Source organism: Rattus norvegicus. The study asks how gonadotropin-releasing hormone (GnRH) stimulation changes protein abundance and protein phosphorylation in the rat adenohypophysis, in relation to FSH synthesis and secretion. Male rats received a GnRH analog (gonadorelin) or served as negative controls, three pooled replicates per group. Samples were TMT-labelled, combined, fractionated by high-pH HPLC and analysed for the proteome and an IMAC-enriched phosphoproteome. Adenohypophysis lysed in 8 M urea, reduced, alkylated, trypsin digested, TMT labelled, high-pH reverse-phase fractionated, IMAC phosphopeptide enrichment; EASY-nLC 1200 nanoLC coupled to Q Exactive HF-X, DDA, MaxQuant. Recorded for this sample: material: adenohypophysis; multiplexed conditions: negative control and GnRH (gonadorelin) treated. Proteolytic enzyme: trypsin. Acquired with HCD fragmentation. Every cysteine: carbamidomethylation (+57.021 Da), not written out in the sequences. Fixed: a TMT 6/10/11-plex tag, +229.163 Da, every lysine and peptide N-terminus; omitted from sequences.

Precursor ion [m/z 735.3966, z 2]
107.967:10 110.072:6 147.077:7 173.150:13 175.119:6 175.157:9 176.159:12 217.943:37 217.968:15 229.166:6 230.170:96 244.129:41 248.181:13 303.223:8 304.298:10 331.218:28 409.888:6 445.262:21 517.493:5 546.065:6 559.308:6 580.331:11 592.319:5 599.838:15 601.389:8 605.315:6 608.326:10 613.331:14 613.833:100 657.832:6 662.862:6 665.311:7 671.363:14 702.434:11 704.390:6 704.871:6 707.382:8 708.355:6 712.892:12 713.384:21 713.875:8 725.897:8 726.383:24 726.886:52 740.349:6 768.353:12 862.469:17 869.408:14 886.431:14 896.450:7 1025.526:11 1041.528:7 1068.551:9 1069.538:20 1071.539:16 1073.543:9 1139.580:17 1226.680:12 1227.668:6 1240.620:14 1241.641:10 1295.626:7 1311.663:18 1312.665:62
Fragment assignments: 147.077 y1, 244.129 y2, 601.389 y3, 702.434 y4, 862.469 y5, 1025.526 y6, 1139.580 y7, 331.218 b1, 445.262 b2, 608.326 b3, 768.353 b4, 869.408 b5, 1226.680 b6, 613.833 b6^2, 605.315 b6-NH3^2, 303.223 a1, 580.331 a3, 726.383 p-H2O^2, 726.886 p-NH3^2, 230.170 intact tag
Peptide: TNYCTKPQ, 99%
Mods: only the fixed ones | Chemical formula: C58[13C]8H106N14[15N]2O19S | Precursor neutral mass: 1468.779 Da | Peptide ends: one end was not made by the enzyme | Order taken from the database: none